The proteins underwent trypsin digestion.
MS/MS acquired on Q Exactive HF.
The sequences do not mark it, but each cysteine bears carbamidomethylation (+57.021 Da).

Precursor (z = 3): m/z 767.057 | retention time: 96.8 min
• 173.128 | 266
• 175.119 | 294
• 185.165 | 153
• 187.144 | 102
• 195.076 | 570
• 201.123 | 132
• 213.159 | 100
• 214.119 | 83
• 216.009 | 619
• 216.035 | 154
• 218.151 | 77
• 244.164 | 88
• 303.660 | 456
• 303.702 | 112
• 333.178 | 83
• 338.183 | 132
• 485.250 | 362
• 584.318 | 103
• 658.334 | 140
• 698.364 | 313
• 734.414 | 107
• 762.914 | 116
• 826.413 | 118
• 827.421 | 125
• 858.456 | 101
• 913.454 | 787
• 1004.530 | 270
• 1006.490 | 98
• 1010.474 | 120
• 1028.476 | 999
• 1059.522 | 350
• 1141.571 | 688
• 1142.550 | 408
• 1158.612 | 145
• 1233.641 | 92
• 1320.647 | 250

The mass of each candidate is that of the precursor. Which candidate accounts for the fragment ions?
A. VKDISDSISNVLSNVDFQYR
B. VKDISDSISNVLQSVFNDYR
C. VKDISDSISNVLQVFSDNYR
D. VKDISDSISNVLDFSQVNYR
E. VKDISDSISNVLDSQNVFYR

VKDISDSISNVLDSQNVFYR (E). Matched b and y ions: 9 for A, 8 for B, 8 for C, 9 for D and 13 for E.

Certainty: 0.99
Fragment assignments:
IS-CO internal	173.128
y1	175.119
VL-CO internal	185.165
IS internal	201.123
VL internal	213.159
NV internal	214.119
y2	338.183
y3	485.250
y4	584.318
b6	658.334
y5	698.364
y6	826.413
y6 isotope	827.421
b8	858.456
y7	913.454
y8-H2O	1010.474
y8	1028.476
b10	1059.522
y9	1141.571
b11	1158.612